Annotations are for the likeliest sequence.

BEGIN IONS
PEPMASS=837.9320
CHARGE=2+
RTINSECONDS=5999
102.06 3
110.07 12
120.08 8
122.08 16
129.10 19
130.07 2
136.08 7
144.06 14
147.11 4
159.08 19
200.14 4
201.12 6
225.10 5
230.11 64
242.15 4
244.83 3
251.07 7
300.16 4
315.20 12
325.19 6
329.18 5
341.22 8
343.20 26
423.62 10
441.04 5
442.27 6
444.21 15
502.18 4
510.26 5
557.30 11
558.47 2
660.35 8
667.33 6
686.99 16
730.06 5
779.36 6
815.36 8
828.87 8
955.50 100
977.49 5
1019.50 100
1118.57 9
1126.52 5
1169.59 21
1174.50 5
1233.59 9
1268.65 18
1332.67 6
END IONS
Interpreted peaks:
- 1019.50: y9
- 955.50: y9-CH4SO
- 230.11: b3
- 343.20: b4
- 557.30: b6
- 1233.59: y11
- 1118.57: y10
- 341.22: internal-GAIV
- 1332.67: y12
- 325.19: b4-H2O
- 442.27: b5
- 510.26: y9++
- 242.15: internal-GAI
- 102.06: Imm-E
Peptide: TGAIVDVPIGM(ox)EMLGR - possible / TGAIVDVPIGMEM(ox)LGR - possible
Neutral mass: 1673.849 Da

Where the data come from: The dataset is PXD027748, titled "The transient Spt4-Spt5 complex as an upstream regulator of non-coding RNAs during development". Species of origin: Paramecium tetraurelia. Conditions of this sample: material: whole-cell extract; time: beginning of sexual cycle (meiosis); medium: WGP medium, then starved; extract: anti-FLAG immunoprecipitate. Protein digestion was performed with trypsin. Instrument of acquisition: Q Exactive.